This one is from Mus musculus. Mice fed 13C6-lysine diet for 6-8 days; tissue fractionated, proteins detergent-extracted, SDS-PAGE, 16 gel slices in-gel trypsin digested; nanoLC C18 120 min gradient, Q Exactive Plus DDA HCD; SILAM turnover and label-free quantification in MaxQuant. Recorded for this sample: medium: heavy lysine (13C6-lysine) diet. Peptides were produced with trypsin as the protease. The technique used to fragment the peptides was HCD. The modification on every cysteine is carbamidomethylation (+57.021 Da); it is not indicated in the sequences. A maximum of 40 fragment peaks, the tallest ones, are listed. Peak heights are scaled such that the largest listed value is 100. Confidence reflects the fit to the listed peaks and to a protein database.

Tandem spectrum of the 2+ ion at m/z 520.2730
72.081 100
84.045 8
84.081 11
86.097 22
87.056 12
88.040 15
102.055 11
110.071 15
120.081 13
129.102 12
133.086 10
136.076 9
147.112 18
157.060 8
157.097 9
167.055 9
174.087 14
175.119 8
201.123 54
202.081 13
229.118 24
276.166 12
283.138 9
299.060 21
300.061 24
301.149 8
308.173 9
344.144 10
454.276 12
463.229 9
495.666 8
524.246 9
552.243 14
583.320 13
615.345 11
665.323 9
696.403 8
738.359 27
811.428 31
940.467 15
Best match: VEDLEGHIK
P(correct): 0.99
Mods: none | Calculated mass: 1038.5346 Da | Backbone bonds with an ion: 6 of 8 | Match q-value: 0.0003 | Organism: Mus musculus | Neutral mass: 1038.531 Da | Residues whose order the peaks leave open: G6-I8
Fragment annotation:
- V immonium, 72.08
- E-H2O immonium, 84.05
- K-NH3 immonium, 84.08
- L/I immonium, 86.10
- D immonium, 88.04
- E immonium, 102.06
- H immonium, 110.07
- y1-H2O+, 129.10
- y1+, 147.11
- a2+, 201.12
- b2+, 229.12
- int. GHI, 308.17
- b3+, 344.14
- y4+, 454.28
- y5+, 583.32
- y6+, 696.40
- y7+, 811.43
- y8+, 940.47